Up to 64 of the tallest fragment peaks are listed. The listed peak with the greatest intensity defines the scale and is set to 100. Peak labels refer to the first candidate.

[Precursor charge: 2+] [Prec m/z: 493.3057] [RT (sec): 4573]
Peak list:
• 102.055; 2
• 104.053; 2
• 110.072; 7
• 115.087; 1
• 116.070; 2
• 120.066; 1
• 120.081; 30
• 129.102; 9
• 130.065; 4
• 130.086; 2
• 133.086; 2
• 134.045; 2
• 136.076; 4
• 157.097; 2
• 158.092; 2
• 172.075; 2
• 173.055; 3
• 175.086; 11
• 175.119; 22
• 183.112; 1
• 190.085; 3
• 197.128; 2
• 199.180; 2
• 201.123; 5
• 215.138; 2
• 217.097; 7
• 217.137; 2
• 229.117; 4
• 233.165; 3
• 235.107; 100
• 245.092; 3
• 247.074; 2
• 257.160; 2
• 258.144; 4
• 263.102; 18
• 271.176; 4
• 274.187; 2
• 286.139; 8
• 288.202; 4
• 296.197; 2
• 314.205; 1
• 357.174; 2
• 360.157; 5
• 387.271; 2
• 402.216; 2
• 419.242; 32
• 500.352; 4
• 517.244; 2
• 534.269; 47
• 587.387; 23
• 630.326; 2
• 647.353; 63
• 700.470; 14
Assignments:
158.092,y1-17
173.055,b2
175.119,y1
257.160,y2-17
258.144,a3
274.187,y2
286.139,b3
387.271,y3
500.352,y4
587.387,y5
700.470,y6
Top candidate: DGLISLIVR 0.99
Modified residues: none
Chemical formula: C44H80N12O13
Share of listed intensity explained: 17%
Source protein: Pyruvate kinase (Pyk, O62619)
Neutral mass: 984.597 Da
Termini: one end was not made by the enzyme
Stretches of unproven order: D1-G2

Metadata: Source species: Drosophila melanogaster. Proteins were cut into peptides with trypsin. Recorded with HCD fragmentation (instrument: Q Exactive).